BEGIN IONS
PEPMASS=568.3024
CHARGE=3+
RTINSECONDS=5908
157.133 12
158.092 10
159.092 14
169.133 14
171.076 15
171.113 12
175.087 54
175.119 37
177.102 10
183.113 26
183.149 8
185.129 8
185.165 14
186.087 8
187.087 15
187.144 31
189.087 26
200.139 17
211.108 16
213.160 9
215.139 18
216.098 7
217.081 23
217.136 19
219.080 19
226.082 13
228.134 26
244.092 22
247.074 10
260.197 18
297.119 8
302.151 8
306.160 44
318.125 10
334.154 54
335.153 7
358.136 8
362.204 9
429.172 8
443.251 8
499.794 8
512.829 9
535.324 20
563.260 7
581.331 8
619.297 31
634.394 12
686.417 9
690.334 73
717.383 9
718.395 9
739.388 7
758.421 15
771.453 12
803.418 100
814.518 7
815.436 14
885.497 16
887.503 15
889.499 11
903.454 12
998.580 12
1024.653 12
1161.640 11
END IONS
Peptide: LNENAYLNHVFQIK
Estimated probability: 0.99
Other possibilities: none found
Modifications: none | Molecular formula: C78H119N21O22 | Monoisotopic mass: 1701.8839 Da | Intensity explained: 16% | Backbone bonds with an ion: 8 of 13 | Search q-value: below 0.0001 | Protein match: Acetyltransferase, GNAT family (SPO2063, Q5LRR2) | Protein positions: 152-165 | Precursor neutral mass: 1701.885 Da | Order taken from the database: L1-N2, E3-A5, F11-Q12, I13-K14
Explained peaks:
* 260.20 = y2+
* 535.32 = y4+
* 634.39 = y5+
* 771.45 = y6+
* 885.50 = y7+
* 443.25 = y7++
* 998.58 = y8+
* 499.79 = y8++
* 1161.64 = y9+
* 581.33 = y9++
* 228.13 = b2+
* 211.11 = b2-NH3+
* 200.14 = a2+

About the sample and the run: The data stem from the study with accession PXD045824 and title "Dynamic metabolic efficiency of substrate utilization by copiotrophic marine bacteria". The study covers Alteromonas macleodii and Ruegeria pomeroyi DSS-3. Conditions of this sample: strain: DSS-3; material: cells; medium: acetate. Protease used: trypsin. These spectra were measured on Orbitrap Fusion.